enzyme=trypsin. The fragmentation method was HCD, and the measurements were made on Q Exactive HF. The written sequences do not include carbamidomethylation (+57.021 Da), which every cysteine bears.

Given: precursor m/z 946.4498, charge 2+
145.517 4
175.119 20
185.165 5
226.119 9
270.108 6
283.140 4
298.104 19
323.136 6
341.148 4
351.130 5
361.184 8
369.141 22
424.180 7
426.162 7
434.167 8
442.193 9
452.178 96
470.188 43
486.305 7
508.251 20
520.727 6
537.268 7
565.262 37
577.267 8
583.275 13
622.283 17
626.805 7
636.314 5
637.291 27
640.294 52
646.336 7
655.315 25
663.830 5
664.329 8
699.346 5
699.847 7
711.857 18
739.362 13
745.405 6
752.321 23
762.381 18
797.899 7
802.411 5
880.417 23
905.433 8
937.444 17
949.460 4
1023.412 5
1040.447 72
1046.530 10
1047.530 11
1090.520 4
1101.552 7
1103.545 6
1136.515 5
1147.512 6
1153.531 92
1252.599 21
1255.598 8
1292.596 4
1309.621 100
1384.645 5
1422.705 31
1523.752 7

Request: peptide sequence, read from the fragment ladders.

The precursor's neutral mass is 1890.885 Da, given m/z 946.4498 and charge 2+.

We read the y series from the C-terminus, starting from water plus a proton (19.018):
y1 175.119: +156.101 = R
y(n) 361.184: +186.065 = a gap that could be W, or A + D, or E + G
y(n) 508.251: +147.067 = F
y(n) 637.291: +129.040 = E
y(n) 752.321: +115.030 = D
y(n) 880.417: +128.096 = K
y(n) 1040.447: +160.030 = C(+57.02)
y(n) 1153.531: +113.084 = L/I
y(n) 1252.599: +99.068 = V
y(n) 1309.621: +57.022 = G
y(n) 1422.705: +113.084 = L/I
y(n) 1523.752: +101.047 = T
Difference between MH+ and the last y ion: 368.14 = an unassigned stretch

Beginning at a proton (1.007), read the b ions from the N-terminus:
b(n) 298.104: +297.097 = a gap that could be C(+57.02) + H
b(n) 369.141: +71.037 = A
b(n) 470.188: +101.047 = T
b(n) 583.275: +113.087 = L/I
b(n) 640.294: +57.019 = G
b(n) 739.362: +99.068 = V
b(n) 1255.598: +516.236 = an unassigned stretch
b(n) 1384.645: +129.047 = E

So far the sequence reads (297.097 Da)ATLGVLCKDEF(186.065 Da)R, with masses in place of the unread parts. Any L could be I.

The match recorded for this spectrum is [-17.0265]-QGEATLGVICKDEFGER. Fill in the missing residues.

297.097 = [-17.0265]-QGE (calculated 297.096)
186.065 = GE (calculated 186.064)
Peptide mass: 1890.878 Da (calculated).

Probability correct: 0.99
Peak identities:
y11	1309.621
b5-H2O	452.178
y9	1153.531
y8	1040.447
b7	640.294
b5	470.188
b6-H2O	565.262
y12	1422.705
y5	637.291
y11(2+)	655.315
y7	880.417
y6	752.321
b4	369.141
y10	1252.599
y1	175.119
y4	508.251
b3	298.104
y12(2+)	711.857
y13(2+)	762.381
p-H2O(2+)	937.444
b7-H2O	622.283
b8	739.362
b6	583.275
a5	442.193
b12	1255.598
y3	361.184
y9(2+)	577.267
y10(2+)	626.805
y14(2+)	797.899
y13	1523.752
y8(2+)	520.727
a3	270.108
b13	1384.645
y8-NH3	1023.412
y9-NH3	1136.515
b4-H2O	351.130
y11-NH3	1292.596
a4	341.148